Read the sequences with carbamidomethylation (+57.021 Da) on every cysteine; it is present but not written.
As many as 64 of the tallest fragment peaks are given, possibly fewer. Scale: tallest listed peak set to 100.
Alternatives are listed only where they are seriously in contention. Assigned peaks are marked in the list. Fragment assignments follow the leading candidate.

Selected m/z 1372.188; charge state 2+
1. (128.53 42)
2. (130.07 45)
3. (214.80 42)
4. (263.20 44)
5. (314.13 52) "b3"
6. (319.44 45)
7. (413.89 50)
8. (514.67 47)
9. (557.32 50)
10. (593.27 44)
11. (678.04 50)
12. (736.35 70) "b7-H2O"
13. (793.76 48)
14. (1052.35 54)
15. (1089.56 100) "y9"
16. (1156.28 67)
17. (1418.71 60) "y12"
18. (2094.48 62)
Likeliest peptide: [Acetyl]-AAEPLTELEESIETVVTTFFTFAR
Confidence: about even, 60%
Also possible: anything else [about even, 40%]

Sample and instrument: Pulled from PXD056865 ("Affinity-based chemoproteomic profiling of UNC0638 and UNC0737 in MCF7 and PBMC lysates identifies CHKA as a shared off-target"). The sample analysed here came from Homo sapiens. Experimental condition: strain: MCF7; material: whole cell lysate; extract: affinity pull-down on immobilised UNC0965 (biotinylated UNC0638). Proteins were cut into peptides with trypsin. These spectra were measured on Q Exactive. Fragment m/z values are singly charged equivalents where a charge could be assigned, and as recorded otherwise.